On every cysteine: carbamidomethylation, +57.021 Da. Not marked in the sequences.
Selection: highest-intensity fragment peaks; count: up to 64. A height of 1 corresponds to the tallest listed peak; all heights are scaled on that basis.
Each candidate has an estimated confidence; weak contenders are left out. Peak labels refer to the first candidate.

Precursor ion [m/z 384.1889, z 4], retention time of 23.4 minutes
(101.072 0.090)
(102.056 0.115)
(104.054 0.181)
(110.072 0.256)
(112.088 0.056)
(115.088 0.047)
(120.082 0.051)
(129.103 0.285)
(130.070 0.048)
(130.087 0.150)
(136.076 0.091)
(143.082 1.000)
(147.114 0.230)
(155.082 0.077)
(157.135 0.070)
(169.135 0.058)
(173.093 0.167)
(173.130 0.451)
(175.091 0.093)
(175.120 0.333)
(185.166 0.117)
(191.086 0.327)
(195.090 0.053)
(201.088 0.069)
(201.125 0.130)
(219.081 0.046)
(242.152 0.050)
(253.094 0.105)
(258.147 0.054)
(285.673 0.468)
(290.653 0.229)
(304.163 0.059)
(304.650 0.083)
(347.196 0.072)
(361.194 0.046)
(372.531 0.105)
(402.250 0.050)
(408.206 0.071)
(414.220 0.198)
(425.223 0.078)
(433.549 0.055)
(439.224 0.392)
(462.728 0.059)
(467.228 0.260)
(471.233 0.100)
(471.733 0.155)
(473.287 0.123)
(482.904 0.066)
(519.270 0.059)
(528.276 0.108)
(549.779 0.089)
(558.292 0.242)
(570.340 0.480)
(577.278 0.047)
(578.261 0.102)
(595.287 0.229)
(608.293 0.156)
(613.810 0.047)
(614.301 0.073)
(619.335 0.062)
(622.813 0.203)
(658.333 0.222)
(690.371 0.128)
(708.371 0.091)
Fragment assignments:
101.072 → imm(Q)
102.056 → imm(E)
104.054 → imm(M)
110.072 → imm(H)
112.088 → imm(R-NH3)
136.076 → imm(Y)
175.120 → y1
191.086 → a2
219.081 → b2
304.163 → y2
372.531 → y8 3+
439.224 → y10 3+
467.228 → y3
471.233 → internal-AENR
482.904 → y11 3+
549.779 → y8-NH3 2+
558.292 → y8 2+
577.278 → y4-H2O
578.261 → y4-NH3
595.287 → y4
613.810 → y9-H2O 2+
614.301 → y9-NH3 2+
622.813 → y9 2+
658.333 → y10 2+
708.371 → y5
Peptide: SMAENRHLQYER
ID confidence: 99%
Modifications: none
Chemical formula: C63H100N22O21S
Mass error: +7.2 ppm
Matched intensity: 39%
Source protein: Thiol S-methyltransferase TMT1B (TMT1B, Q6UX53)
Neutral mass: 1532.726 Da

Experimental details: This one is from Homo sapiens. Sample details: method: Q Exactive, LC-MS/MS. The proteins underwent trypsin digestion. Note that fragmentation was by HCD.